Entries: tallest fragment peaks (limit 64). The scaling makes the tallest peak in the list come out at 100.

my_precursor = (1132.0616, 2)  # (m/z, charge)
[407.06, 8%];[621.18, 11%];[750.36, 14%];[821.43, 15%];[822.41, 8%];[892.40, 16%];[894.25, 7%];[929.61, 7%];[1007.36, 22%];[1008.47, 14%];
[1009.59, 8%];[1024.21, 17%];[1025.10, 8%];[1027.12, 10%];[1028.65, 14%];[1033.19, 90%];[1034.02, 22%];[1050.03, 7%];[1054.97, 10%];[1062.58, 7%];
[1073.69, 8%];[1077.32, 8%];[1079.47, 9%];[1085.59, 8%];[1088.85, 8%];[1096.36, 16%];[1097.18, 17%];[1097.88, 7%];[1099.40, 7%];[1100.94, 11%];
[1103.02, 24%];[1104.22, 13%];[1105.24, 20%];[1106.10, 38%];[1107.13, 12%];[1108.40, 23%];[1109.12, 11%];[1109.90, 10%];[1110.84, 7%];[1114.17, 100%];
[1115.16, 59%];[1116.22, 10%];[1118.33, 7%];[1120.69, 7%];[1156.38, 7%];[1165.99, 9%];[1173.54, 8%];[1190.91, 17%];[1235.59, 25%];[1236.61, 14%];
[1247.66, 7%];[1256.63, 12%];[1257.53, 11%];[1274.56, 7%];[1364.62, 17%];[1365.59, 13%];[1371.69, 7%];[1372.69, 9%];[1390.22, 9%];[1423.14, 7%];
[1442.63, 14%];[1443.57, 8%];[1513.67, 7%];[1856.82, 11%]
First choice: VVPLFETLEDLDAAEDVMTR
Conf.: high, 99%
Elemental formula: C99H159N23O35S | Calculated mass: 2262.1090 Da | Error: -0.1 ppm | Bond coverage: 10 of 19 | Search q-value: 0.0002 | Neutral mass: 2262.109 Da | Order not fixed by the main ion series: P3-L8, D16-V17, M18-R20
Peak identities:
  621.18 y5
  750.36 y6
  821.43 y7
  822.41 y7 iso1
  892.40 y8
  1007.36 y9
  1008.47 y9 iso1
  1024.21 y18-18(2+)
  1028.65 b9
  1033.19 y18(2+)
  1073.69 y19-18(2+)
  1120.69 y10
  1235.59 y11
  1236.61 y11 iso1
  1256.63 b11
  1257.53 b11 iso1
  1364.62 y12
  1365.59 y12 iso1
  1371.69 b12
  1442.63 b13
  1443.57 b13 iso1
  1513.67 b14
  1856.82 b17

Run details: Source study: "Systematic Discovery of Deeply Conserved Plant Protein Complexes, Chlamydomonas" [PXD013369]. Species sampled: Chlamydomonas reinhardtii. Recorded for this sample: run type: fraction series; strain: UTEX 2337 (cell wall-less); material: whole cells; extract: nuclear extract (CelLytic PN kit); method: size exclusion fractionation (BioSep-SEC-s4000), Orbitrap Fusion; fraction: 14. Proteins were proteolysed with trypsin. The fragment scans are low resolution (about ±0.5 m/z).